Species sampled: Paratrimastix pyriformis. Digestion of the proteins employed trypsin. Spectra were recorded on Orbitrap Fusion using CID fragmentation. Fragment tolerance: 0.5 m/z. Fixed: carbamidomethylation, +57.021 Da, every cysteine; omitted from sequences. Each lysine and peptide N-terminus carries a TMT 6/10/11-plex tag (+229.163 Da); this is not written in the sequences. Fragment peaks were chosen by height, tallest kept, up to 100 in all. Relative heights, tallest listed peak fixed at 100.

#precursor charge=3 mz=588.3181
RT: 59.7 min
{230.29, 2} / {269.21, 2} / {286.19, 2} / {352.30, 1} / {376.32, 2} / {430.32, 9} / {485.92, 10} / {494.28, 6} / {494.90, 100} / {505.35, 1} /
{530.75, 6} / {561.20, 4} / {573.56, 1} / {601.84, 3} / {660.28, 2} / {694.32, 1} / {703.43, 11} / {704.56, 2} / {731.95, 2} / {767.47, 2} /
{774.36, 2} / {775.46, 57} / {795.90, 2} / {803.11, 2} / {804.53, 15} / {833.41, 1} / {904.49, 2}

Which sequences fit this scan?
AMEVDERPTEK [99%]

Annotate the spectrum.
376.32: y1 +K, 703.43: y4 +PTE, 430.32: y5++ +R, 494.90: y6++ +E, 601.84: y8++ +VD, 561.20: b3 +AME, 775.46: b5 +VD, 904.49: b6 +E, 530.75: b7++ +R, 485.92: y6-H2O++, 704.56: y4 13C

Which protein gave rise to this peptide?
26S proteasome regulatory subunit 6A (PAPYR_2839, A0ABQ8USB8), residues 156 to 166.

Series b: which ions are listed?
b3, b5, b6 and b7.

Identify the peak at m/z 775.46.
For m/z 775.46, the assignment is b5: the first 5 residues (AMEVD), charge 1+.

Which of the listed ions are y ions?
y1, y4, y5, y6 and y8.